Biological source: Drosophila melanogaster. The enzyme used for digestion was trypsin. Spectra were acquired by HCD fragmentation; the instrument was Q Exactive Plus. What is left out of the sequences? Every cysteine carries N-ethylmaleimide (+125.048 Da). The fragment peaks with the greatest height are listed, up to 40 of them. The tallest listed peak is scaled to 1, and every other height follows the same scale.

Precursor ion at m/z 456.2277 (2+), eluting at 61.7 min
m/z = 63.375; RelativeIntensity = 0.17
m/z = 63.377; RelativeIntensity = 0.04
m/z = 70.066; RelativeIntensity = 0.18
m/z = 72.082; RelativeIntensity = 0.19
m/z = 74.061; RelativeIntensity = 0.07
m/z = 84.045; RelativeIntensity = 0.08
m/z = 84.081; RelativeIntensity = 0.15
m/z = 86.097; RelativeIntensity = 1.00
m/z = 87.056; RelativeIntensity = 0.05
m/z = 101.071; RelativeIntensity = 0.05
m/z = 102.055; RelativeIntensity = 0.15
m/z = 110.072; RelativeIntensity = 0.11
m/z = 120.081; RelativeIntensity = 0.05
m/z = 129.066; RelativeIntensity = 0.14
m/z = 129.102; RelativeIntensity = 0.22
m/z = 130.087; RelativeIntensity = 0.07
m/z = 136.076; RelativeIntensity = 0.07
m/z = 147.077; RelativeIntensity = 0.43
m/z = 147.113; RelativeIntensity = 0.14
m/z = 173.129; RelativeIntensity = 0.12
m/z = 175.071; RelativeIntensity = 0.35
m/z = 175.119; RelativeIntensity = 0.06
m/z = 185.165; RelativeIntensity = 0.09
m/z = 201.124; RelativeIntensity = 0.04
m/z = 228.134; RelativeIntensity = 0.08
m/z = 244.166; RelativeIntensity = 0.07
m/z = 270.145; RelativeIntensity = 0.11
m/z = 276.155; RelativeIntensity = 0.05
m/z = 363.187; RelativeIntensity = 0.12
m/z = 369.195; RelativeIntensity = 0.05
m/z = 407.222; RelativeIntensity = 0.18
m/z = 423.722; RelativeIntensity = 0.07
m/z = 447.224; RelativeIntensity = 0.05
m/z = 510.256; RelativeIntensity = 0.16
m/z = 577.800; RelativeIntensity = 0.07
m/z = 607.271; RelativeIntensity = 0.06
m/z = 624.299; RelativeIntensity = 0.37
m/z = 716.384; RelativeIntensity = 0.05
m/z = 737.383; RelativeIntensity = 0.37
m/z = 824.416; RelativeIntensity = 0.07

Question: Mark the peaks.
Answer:
| m/z | ion |
|---|---|
| 84.045 | E-18 immonium |
| 84.081 | K-17 immonium |
| 86.097 | L/I immonium |
| 87.056 | N immonium |
| 102.055 | E immonium |
| 120.081 | F immonium |
| 129.102 | y(1)-18 |
| 130.087 | y(1)-17 |
| 147.077 | a(2) |
| 147.113 | y(1) |
| 173.129 | SL-28 internal |
| 175.071 | b(2) |
| 201.124 | SL internal |
| 228.134 | LN internal |
| 270.145 | b(3)-18 |
| 276.155 | y(2) |
| 363.187 | y(3) |
| 369.195 | y(6)^2+ |
| 447.224 | prec-18^2+ |
| 510.256 | y(4) |
| 607.271 | y(5)-17 |
| 624.299 | y(5) |
| 737.383 | y(6) |
| 824.416 | y(7) |

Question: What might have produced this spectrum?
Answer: SSLNFSEK
Chance of being right: 0.99